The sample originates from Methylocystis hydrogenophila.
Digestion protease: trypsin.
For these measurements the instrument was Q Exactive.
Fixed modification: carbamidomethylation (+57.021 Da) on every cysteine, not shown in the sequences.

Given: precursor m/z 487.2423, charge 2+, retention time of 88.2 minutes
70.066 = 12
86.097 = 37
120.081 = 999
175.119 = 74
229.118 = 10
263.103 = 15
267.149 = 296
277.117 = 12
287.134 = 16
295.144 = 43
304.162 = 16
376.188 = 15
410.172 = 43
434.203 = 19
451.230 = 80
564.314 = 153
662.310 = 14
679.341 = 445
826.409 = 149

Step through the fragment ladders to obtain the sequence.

The precursor, m/z 487.2423 with charge state 2+, has neutral mass 972.470 Da.

y ions: C-terminus first, starting mass water plus a proton (19.018):
y1 175.119: +156.101 = R
y2 304.162: +129.043 = E
y3 451.230: +147.068 = F
y4 564.314: +113.084 = L/I
y5 679.341: +115.027 = D
y6 826.409: +147.068 = F
MH+ exceeds the last y ion by 147.07, corresponding to F

b ions, from the N-terminus, starting at a proton (1.007):
b2 295.144: +294.137 = perhaps F + F
b3 410.172: +115.028 = D

The peptide in the match is FFDLFER, at 972.471 Da by calculation. These steps cannot tell L from I.

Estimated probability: 0.99
Identified fragments:
86.097 → immonium L/I
120.081 → immonium F
175.119 → y1
229.118 → internal DL
263.103 → internal FD
267.149 → a2
277.117 → internal FE
287.134 → y2-NH3
295.144 → b2
304.162 → y2
376.188 → internal FDL
410.172 → b3
434.203 → y3-NH3
451.230 → y3
564.314 → y4
662.310 → y5-NH3
679.341 → y5
826.409 → y6